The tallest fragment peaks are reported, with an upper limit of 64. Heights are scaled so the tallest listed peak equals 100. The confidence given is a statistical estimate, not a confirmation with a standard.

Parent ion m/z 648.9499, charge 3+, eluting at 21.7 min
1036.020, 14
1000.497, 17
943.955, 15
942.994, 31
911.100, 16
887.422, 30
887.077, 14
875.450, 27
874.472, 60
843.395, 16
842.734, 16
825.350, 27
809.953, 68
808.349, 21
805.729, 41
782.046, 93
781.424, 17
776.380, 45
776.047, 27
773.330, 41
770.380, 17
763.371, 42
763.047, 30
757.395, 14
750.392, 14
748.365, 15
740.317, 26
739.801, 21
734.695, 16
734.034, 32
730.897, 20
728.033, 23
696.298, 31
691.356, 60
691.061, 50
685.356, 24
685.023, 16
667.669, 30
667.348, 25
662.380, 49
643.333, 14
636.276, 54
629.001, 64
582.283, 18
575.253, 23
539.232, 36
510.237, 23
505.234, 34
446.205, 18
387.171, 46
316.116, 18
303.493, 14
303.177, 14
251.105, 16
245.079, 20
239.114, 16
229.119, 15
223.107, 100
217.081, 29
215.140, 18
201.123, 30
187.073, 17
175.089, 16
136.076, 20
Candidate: DLTHSDSESSLHMSDRQ, 99%
Mass error: -0.0 ppm
Matched intensity: 18%
Bonds covered: 8 of 16
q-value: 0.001
Order not fixed by the main ion series: D1-L2, D6-L11, S14-D15, R16-Q17
Annotated peaks:
  201.123 a2
  229.119 b2
  303.177 y2
  387.171 y6 2+
  505.234 y4
  539.232 y14 3+
  636.276 y5
  696.298 y12 2+
  739.801 y13 2+
  773.330 y6
  808.349 y14 2+

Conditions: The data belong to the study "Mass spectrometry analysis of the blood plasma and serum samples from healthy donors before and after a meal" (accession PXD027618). Source organism: Homo sapiens. Sample conditions: material: blood serum; clinical group: healthy; extract: endogenous peptides (below 10 kDa ultrafiltrate, C18 desalted). Which protease was used? None; the peptides were measured undigested. Spectra from Q Exactive HF.